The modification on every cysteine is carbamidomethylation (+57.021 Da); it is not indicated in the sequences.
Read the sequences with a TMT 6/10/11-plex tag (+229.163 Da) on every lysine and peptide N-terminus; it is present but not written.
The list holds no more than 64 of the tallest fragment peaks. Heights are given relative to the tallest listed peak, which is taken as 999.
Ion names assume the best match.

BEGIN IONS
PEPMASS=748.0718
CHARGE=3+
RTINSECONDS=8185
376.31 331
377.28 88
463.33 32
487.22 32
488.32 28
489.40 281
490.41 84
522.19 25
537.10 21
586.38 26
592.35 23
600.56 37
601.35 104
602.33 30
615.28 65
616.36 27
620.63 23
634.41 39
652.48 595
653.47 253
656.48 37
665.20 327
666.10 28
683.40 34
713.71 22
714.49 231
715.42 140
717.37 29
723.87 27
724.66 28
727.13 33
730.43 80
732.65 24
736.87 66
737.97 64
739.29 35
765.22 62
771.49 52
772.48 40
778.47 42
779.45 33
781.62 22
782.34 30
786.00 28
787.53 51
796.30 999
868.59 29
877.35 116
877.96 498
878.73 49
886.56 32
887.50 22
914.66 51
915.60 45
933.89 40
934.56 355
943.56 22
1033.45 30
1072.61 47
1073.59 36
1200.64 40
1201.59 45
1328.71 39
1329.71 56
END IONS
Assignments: 376.31 y1 +K, 489.40 y2 +L, 652.48 y3 +Y, 914.66 y5 +YV, 601.35 b3 +EEI, 714.49 b4 +I, 771.49 b5 +G, 886.56 b6 +N(+0.98), 943.56 b7 +G, 1072.61 b8 +E, 1200.64 b9 +Q, 1328.71 b10 +Q, 665.20 b10(2+), 796.30 b12(2+) +YV, 877.35 b13(2+) +Y, 634.41 y3-H2O, 377.28 y1 13C, 490.41 y2 13C, 602.33 b3 13C, 653.47 y3 13C, 715.42 b4 13C, 887.50 b6 13C, 1073.59 b8 13C
Candidate: EEIIGN(+0.98)GEQQYVYLK
Certainty: 0.95
Mods: deamidation on N6 | Chemical formula: C96[13C]8H162N20[15N]2O32 | Calculated monoisotopic mass: 2241.1935 Da | Share of listed intensity explained: 63% | Cleavages seen: 11 of 14 | Species: Homo sapiens | Residues the ladder does not order: E1-I3, Y11-V12

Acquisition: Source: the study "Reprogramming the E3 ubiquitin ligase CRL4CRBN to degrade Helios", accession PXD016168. The biological source of the sample is Homo sapiens. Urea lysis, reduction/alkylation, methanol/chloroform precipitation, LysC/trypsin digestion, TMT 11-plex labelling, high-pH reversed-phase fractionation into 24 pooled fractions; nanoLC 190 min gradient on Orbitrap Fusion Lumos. Recorded for this sample: run type: fraction series; strain: Jurkat; material: cells; health: T-cell acute lymphoblastic leukemia cell line; time: 4 hours; tmt channels: vehicle (DMSO) x3, ALV1 1 µM, ALV2 1 µM; fraction: 15. The digest was prepared with trypsin. The peptide ions were fragmented by CID; the mass spectrometer was Orbitrap Fusion Lumos. Expect fragment mass errors of up to 0.5 m/z.